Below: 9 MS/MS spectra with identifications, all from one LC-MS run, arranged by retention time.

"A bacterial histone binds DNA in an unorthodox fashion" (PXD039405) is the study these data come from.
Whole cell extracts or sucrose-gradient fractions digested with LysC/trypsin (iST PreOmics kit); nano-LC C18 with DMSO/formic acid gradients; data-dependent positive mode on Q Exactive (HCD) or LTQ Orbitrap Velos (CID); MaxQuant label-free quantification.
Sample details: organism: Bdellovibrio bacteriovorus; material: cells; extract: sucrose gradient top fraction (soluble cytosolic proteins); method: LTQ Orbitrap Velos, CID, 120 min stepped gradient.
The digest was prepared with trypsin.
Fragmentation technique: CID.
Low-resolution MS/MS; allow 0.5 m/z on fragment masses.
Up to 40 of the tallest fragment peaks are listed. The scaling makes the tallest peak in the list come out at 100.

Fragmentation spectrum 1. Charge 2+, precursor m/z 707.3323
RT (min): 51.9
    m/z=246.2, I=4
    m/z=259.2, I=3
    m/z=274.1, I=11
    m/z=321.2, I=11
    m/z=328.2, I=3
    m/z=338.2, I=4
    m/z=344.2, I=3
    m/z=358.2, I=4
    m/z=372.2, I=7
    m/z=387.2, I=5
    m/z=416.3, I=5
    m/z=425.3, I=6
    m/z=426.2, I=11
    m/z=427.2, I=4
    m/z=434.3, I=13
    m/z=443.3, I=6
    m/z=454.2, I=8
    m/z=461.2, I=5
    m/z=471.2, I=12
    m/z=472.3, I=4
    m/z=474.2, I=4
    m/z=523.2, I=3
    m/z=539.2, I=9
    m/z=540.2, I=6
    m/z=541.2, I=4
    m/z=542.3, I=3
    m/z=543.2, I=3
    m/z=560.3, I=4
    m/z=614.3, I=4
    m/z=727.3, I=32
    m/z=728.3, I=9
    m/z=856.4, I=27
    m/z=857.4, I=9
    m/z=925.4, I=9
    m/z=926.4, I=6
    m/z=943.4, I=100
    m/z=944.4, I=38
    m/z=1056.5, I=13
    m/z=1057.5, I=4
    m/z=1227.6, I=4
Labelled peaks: 338.2 [y2], 425.3 [y3], 539.2 [y4], 727.3 [y6], 856.4 [y7], 943.4 [y8], 1056.5 [y9], 1227.6 [y11], 614.3 [y11++], 358.2 [b4], 471.2 [b5], 925.4 [y8-H2O], 454.2 [b5-NH3], 443.3 [a5], 728.3 [y6 M+1], 944.4 [y8 M+1], 1057.5 [y9 M+1]
Candidate: VSGNISESTNSYR
Posterior probability: 99%
Alternatives: -
Protein: Uncharacterized protein (B9G79_00470, A0A1Z3N3U5)

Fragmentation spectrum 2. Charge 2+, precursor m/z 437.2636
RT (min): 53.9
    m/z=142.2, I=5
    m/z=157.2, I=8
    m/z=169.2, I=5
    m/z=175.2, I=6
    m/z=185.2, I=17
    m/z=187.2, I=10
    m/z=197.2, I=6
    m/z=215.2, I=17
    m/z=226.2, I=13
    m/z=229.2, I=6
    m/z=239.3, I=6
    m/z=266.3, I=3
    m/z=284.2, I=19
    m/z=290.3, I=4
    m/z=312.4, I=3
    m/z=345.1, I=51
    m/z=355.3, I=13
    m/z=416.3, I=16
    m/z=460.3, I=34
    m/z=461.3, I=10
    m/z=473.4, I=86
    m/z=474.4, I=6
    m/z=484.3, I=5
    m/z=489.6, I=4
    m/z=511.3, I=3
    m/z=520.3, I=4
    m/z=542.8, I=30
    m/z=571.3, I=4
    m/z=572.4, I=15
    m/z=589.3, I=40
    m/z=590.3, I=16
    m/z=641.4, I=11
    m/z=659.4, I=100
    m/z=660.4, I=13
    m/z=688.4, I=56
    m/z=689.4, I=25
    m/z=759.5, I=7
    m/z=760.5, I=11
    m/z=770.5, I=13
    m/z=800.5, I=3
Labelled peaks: 175.2 [y1], 345.1 [y3], 416.3 [y4], 473.4 [y5], 572.4 [y6], 659.4 [y7], 760.5 [y8], 215.2 [b2], 157.2 [y1-H2O], 641.4 [y7-H2O], 197.2 [b2-H2O], 284.2 [b3-H2O], 511.3 [b6-H2O], 187.2 [a2], 474.4 [y5 M+1], 660.4 [y7 M+1]
Candidate: LTSVGAGLR
Posterior probability: 90%
Alternatives: -

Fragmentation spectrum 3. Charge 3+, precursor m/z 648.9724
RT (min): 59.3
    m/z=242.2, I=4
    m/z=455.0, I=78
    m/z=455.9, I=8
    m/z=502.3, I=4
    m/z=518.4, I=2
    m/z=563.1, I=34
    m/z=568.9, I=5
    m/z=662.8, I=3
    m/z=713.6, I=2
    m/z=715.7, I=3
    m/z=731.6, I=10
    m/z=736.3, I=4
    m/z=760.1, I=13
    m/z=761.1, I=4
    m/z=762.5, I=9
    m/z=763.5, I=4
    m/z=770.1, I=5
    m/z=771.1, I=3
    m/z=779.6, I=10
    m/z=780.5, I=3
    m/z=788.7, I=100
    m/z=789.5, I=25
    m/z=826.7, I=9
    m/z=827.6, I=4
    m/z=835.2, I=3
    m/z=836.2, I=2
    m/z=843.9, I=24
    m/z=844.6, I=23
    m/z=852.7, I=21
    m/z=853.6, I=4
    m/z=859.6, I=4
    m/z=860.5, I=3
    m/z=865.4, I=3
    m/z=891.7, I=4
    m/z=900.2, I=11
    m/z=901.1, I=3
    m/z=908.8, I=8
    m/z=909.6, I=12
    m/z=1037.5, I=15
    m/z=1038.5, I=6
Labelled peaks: 455.0 [y7++], 662.8 [y11++], 731.6 [y12++], 760.1 [y13++], 788.7 [y14++], 852.7 [y15++], 242.2 [b3], 736.3 [b8], 865.4 [b9], 1037.5 [b11], 563.1 [b12++], 770.1 [b15++], 826.7 [b16++], 518.4 [y4-H2O], 779.6 [y14-H2O++], 843.9 [y15-H2O++ or y15-NH3++], 900.2 [b17++ or y16-H2O++], 1038.5 [b11 M+1]
Candidate: GALQGGHDEGDSREELFK
Posterior probability: 99%
Alternatives: -
Protein: Transferase (B9G79_03580, A0A1Z3N5F8)

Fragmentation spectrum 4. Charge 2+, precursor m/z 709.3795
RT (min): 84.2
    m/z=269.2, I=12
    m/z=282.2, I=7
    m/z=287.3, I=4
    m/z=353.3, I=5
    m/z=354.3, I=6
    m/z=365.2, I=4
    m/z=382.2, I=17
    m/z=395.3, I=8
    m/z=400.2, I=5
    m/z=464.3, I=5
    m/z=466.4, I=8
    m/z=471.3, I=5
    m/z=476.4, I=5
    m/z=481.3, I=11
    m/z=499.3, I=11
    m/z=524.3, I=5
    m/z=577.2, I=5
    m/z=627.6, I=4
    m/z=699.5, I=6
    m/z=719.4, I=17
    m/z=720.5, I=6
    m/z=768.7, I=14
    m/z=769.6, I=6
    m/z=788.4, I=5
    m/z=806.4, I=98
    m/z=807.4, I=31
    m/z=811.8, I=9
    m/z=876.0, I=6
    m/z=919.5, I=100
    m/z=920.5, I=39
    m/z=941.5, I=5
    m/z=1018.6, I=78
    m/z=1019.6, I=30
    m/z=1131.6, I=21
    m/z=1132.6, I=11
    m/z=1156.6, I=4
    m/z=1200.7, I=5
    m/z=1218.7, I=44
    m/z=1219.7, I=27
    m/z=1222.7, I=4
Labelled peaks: 476.4 [y4], 719.4 [y6], 806.4 [y7], 919.5 [y8], 1018.6 [y9], 1131.6 [y10], 1218.7 [y11], 287.3 [b3], 400.2 [b4], 499.3 [b5], 699.5 [b7], 1156.6 [b11], 788.4 [y7-H2O], 1200.7 [y11-H2O], 269.2 [b3-H2O], 382.2 [b4-H2O], 481.3 [b5-H2O], 471.3 [a5], 720.5 [y6 M+1], 807.4 [y7 M+1], 920.5 [y8 M+1], 1019.6 [y9 M+1], 1132.6 [y10 M+1], 1219.7 [y11 M+1]
Candidate: AQSIVISENTLDK
Posterior probability: 99%
Alternatives: -
Protein: peptidylprolyl isomerase (B9G79_00070, A0A1Z3N3M0)

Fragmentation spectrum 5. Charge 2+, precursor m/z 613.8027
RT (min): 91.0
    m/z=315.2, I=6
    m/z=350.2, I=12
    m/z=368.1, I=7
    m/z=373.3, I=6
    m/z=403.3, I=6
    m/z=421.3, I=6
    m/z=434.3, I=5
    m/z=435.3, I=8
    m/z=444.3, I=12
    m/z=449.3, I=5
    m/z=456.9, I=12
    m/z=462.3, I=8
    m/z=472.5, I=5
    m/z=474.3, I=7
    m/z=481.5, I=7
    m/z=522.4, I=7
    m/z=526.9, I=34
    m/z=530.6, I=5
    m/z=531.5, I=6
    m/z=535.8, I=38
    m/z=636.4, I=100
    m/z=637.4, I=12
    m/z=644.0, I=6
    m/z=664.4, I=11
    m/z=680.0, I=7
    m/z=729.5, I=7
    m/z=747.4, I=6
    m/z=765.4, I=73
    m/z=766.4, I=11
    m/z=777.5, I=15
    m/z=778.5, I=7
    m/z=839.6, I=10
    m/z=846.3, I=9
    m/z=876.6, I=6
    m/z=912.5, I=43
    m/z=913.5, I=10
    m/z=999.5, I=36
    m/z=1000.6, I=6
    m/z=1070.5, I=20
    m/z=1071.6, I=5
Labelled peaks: 636.4 [y6], 765.4 [y7], 912.5 [y8], 456.9 [y8++], 999.5 [y9], 1070.5 [y10], 535.8 [y10++], 315.2 [b4], 462.3 [b5], 435.3 [y4-NH3], 526.9 [y10-H2O++], 444.3 [b5-H2O], 637.4 [y6 M+1], 766.4 [y7 M+1], 913.5 [y8 M+1], 1000.6 [y9 M+1], 1071.6 [y10 M+1]
Candidate: GVASFEPSSFAK
Posterior probability: 90%
Alternatives: -
Protein: Uncharacterized protein (B9G79_12545, A0A1Z3NA33)

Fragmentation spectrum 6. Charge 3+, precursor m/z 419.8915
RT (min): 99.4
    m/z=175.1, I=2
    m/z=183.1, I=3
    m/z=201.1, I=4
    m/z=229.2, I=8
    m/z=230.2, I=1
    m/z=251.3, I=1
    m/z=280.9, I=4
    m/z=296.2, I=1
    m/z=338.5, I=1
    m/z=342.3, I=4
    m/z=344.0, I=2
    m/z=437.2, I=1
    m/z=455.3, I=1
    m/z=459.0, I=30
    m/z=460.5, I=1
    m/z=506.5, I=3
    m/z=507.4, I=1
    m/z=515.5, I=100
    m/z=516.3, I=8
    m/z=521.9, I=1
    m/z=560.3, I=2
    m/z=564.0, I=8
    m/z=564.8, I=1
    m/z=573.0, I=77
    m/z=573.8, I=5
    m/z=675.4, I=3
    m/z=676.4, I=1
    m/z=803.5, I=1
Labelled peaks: 560.3 [y4], 280.9 [y4++], 675.4 [y5], 803.5 [y6], 459.0 [y7++], 515.5 [y8++], 344.0 [y8+++], 573.0 [y9++], 229.2 [b2], 342.3 [b3], 455.3 [b4], 506.5 [y8-H2O++], 564.0 [y9-H2O++], 201.1 [a2], 676.4 [y5 M+1]
Candidate: IDLLQDTFHR
Posterior probability: 99%
Alternatives: -
Protein: Putative siderophore biosynthesis protein IucC (iucC, Q6MMQ2)

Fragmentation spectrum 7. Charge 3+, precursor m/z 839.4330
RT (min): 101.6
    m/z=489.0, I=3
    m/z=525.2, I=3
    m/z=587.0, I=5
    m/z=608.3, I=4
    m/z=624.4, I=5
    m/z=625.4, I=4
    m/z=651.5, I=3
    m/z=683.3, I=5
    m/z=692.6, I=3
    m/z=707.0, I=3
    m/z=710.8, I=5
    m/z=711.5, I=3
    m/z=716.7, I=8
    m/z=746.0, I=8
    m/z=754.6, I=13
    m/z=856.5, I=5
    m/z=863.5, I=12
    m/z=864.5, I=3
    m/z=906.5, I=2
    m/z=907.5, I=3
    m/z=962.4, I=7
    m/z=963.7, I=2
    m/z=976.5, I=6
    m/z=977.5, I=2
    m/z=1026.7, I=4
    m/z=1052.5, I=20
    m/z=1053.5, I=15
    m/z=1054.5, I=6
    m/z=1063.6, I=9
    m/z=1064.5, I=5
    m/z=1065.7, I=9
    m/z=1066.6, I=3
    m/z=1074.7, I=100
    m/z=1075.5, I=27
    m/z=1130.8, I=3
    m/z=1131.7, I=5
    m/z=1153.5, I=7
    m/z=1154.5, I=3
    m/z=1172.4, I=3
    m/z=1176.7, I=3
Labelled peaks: 976.5 [y9], 1074.7 [y20++], 754.6 [y21+++], 651.5 [b8], 707.0 [b14++], 1065.7 [y20-H2O++], 977.5 [y9 M+1]
Candidate: GVVIPGAGHWVHSDQPQAFSEAVK
Posterior probability: 90%
Alternatives: -
Protein: Putative hydrolase (Bd3462, Q6MHS7)

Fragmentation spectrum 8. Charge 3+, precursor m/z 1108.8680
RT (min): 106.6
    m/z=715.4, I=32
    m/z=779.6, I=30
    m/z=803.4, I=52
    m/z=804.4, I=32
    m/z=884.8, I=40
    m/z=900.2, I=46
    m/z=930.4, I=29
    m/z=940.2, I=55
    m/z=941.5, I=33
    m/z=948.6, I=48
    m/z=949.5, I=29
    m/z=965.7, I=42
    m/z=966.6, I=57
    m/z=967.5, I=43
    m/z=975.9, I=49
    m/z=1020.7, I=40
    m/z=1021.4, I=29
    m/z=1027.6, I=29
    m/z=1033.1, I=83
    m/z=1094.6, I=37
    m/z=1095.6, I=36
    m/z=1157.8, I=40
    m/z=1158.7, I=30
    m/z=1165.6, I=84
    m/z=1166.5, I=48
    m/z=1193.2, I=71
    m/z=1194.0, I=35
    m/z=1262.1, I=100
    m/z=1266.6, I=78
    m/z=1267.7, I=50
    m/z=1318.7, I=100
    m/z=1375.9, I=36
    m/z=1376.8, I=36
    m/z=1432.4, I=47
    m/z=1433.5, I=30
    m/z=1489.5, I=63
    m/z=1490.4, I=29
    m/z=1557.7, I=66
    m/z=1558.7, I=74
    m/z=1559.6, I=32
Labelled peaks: 1094.6 [y10], 1165.6 [y11], 1266.6 [y12], 1557.7 [y15], 779.6 [y15++], 1157.8 [y24++], 1375.9 [y28++], 1432.4 [y29++], 1489.5 [y30++], 884.8 [b18++], 803.4 [y7 or b7], 1021.4 [b21-NH3++ or b21-H2O++], 1193.2 [y25++ or b25++], 1166.5 [y11 M+1], 1267.7 [y12 M+1], 1558.7 [y15 M+1]
Candidate: LPHNIDLHAVTGQGGGAEGSFTAPGHSSTFSFK
Posterior probability: 90%
Alternatives: -

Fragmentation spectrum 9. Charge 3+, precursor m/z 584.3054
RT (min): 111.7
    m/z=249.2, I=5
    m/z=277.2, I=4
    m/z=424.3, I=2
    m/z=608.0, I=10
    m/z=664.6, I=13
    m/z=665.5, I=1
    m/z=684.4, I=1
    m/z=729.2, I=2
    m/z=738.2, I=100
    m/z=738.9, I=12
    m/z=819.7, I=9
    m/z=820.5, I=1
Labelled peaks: 684.4 [y6], 608.0 [y11++], 664.6 [y12++], 738.2 [y13++], 819.7 [y14++], 277.2 [b2], 424.3 [b3], 249.2 [a2]
Candidate: IYFITDQSVSALEHK
Posterior probability: 90%
Alternatives: -
Protein: Uncharacterized protein (Bd2383, Q6MKK5)